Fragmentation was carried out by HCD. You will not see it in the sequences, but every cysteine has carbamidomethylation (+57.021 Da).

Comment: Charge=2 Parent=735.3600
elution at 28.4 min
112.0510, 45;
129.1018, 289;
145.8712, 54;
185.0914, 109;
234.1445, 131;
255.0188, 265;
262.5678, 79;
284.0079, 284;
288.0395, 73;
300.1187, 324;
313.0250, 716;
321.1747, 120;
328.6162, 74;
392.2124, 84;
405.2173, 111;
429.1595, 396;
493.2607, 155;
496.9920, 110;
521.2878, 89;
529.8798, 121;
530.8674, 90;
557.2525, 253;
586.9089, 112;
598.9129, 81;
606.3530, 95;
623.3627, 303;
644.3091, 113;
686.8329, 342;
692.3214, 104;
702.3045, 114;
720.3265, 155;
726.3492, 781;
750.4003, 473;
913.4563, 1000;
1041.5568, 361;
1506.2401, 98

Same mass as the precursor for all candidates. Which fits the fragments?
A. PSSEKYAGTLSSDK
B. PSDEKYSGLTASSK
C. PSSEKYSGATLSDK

Answer: B
A count of matched b and y ions gives 3 for A, 15 for B and 3 for C.

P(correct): 99%
Assignments:
- y1-18, 129.1018
- b2, 185.0914
- y2, 234.1445
- b3, 300.1187
- y3, 321.1747
- y4, 392.2124
- b4, 429.1595
- y5, 493.2607
- y10^2, 521.2878
- b5, 557.2525
- y6, 606.3530
- y13^2, 686.8329
- a6, 692.3214
- b6-18, 702.3045
- b6, 720.3265
- p-18^2, 726.3492
- y8, 750.4003
- y9, 913.4563
- y10, 1041.5568